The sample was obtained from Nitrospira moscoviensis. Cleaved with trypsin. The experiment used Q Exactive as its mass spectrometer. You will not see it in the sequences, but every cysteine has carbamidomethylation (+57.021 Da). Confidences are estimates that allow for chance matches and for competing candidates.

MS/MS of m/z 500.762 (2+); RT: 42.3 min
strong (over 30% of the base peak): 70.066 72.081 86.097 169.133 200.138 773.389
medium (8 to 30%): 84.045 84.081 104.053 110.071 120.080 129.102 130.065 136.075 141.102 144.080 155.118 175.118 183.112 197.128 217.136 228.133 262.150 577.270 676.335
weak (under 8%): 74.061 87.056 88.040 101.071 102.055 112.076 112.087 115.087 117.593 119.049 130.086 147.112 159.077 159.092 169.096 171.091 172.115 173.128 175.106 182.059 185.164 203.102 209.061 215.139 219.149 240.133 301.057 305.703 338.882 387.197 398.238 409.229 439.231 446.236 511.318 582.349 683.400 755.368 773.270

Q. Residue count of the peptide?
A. A total of 8 residues.

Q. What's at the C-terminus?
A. It is arginine (R).

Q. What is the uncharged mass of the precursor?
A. Multiplying (m/z − 1.00728) by 2 gives a neutral mass of 999.509 Da.

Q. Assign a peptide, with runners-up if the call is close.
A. NLPVWESR
Est. probability: 99%

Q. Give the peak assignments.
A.
ion	m/z
y1	175.118
y2	262.150
y4	577.270
y5	676.335
y6	773.389
y6^2	387.197
b2	228.133
a1	87.056
a2	200.138
PV-28 internal	169.133
PV internal	197.128
immonium P	70.066
immonium V	72.081
immonium E-18	84.045
immonium L/I	86.097
immonium E	102.055
immonium R-17	112.087
immonium W	159.092